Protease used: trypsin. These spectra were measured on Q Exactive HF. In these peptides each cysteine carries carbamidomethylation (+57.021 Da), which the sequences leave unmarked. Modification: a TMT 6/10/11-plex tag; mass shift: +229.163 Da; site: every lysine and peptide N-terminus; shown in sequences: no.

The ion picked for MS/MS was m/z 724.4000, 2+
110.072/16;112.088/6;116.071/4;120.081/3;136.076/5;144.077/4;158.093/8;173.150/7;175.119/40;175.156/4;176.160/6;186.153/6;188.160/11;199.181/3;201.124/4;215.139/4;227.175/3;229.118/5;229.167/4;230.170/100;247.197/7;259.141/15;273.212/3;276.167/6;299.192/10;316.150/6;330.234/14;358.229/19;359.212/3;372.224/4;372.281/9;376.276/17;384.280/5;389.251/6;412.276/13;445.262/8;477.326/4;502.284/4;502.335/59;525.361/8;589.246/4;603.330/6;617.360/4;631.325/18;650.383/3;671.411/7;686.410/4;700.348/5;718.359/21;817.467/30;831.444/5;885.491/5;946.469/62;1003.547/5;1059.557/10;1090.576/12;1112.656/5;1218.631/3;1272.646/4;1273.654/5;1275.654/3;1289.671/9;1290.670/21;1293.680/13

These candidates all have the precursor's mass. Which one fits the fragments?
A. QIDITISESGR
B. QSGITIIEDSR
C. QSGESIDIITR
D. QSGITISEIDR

Which one? C, QSGESIDIITR. How many b and y ions does each candidate match? 3 for A, 6 for B, 15 for C and 6 for D.

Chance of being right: 90%
Ions assigned: immonium R-NH3 at 112.088, y1-NH3 at 158.093, y1 at 175.119, II-CO internal at 199.181, SI internal at 201.124, IT internal at 215.139, II internal at 227.175, ID internal at 229.118, cleaved tag at 230.170, y2-NH3 at 259.141, y2 at 276.167, SID internal at 316.150, a1 at 330.234, b1 at 358.229, y3-NH3 at 372.224, y3 at 389.251, b2 at 445.262, b3 at 502.284, y4 at 502.335, a4 at 603.330, y5 at 617.360, b4 at 631.325, b5-H2O at 700.348, b5 at 718.359, b6 at 831.444, b7 at 946.469, y9 at 1003.547, b8 at 1059.557, y10 at 1090.576